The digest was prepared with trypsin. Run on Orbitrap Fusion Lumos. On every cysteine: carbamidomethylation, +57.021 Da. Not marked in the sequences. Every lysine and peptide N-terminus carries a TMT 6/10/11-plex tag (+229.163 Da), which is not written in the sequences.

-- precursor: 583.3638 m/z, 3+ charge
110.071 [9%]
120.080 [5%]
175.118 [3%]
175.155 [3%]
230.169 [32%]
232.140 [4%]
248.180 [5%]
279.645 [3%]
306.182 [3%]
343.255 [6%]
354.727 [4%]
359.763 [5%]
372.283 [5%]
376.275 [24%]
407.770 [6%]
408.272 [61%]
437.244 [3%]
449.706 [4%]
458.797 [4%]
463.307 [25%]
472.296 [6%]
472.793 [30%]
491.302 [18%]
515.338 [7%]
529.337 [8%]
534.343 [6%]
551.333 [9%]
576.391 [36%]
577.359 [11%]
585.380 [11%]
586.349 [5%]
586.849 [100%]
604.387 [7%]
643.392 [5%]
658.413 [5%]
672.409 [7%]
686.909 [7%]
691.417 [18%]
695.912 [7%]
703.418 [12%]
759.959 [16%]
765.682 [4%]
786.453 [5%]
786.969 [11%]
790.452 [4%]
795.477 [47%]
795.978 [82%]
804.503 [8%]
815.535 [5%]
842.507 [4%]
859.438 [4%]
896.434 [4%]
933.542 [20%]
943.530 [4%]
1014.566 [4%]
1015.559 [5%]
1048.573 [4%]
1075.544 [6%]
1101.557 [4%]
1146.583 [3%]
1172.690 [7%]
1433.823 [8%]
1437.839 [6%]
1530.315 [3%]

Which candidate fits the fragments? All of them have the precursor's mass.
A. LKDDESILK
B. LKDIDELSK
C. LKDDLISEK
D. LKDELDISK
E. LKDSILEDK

Selected: D, LKDELDISK. Number of matched b and y ions: 8 for A, 13 for B, 8 for C, 17 for D and 9 for E.

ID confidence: 0.99
What each peak is: 376.275 [y1], 463.307 [y2], 576.391 [y3], 691.417 [y4], 804.503 [y5], 933.542 [y6], 1048.573 [y7], 703.418 [y8++], 343.255 [b1], 815.535 [b3], 408.272 [b3++], 472.793 [b4++], 529.337 [b5++], 1172.690 [b6], 586.849 [b6++], 643.392 [b7++], 686.909 [b8++], 577.359 [p-H2O+++], 230.169 [tag ion]